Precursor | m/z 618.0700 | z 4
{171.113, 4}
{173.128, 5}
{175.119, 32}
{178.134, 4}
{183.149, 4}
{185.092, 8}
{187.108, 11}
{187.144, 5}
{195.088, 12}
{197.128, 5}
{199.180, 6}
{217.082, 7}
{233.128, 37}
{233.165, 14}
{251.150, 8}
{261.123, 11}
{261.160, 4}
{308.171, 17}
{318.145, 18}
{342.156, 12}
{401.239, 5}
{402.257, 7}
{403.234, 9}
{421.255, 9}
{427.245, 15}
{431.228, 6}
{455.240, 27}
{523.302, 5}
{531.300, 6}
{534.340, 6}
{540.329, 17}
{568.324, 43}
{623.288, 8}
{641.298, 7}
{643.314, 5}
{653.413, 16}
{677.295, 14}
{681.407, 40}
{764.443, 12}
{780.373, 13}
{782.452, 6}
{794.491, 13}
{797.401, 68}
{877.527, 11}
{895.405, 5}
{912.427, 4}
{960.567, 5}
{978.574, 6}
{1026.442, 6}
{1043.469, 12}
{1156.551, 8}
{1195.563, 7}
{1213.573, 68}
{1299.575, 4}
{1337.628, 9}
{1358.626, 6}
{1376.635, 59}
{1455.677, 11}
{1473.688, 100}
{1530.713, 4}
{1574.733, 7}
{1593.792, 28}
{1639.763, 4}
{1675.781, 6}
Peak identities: y1 +R 175.119, y3 +AR 402.257, y4 +E 531.300, y6 +HE 797.401, y7 +D 912.427, y8 +M 1043.469, y9 +I 1156.551, y10 +G 1213.573, y11 +Y 1376.635, y12 +P 1473.688, y13 +T 1574.733, y14 +T 1675.781, b2 +LF 261.160, b4 +GH 455.240, b5 +L 568.324, b6 +I 681.407, b7 +L 794.491, y5-NH3 643.314, y6-NH3 780.373, y7-NH3 895.405, y8-NH3 1026.442, y10-H2O 1195.563, y11-H2O 1358.626, y12-H2O 1455.677, b8-H2O 877.527, b9-H2O 978.574, a2 233.165, a4 427.245, a5 540.329, a6 653.413, internal GI 171.113, internal GH 195.088, internal PY-CO 233.128, internal HL 251.150, internal PY 261.123, internal GHL 308.171, internal PYG 318.145, internal FGH 342.156, internal GHLI 421.255, internal PYGI 431.228, internal PYGIMD 677.295
Suggested sequence: LFGHLILTTPYGIMDHEEARR (confidence 0.99)
Modifications: none; Molecular formula: C111H173N31O31S; Calculated monoisotopic mass: 2468.2634 Da; Precursor error: -5.1 ppm; Explained intensity: 82%; Protein: 40S ribosomal protein S15A, putative (PF3D7_0316800, O77395); Location: 98-118; Organism: Plasmodium falciparum; Observed mass: 2468.251 Da

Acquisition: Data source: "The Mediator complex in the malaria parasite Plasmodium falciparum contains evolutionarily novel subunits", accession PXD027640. Sample from Plasmodium falciparum 3D7. The study asks whether Plasmodium falciparum has a Mediator complex. It identifies interaction partners of the conserved Mediator subunit PfMed31 by co-immunoprecipitation of HA-tagged PfMed31 from parasites, followed by mass spectrometry. Only one pull-down run is deposited. Sample details: strain: 3D7; genotype: PfMed31 HA-tagged; treatment: bait: PfMed31-HA. Digestion: trypsin. Mass spectrometer used: Q Exactive.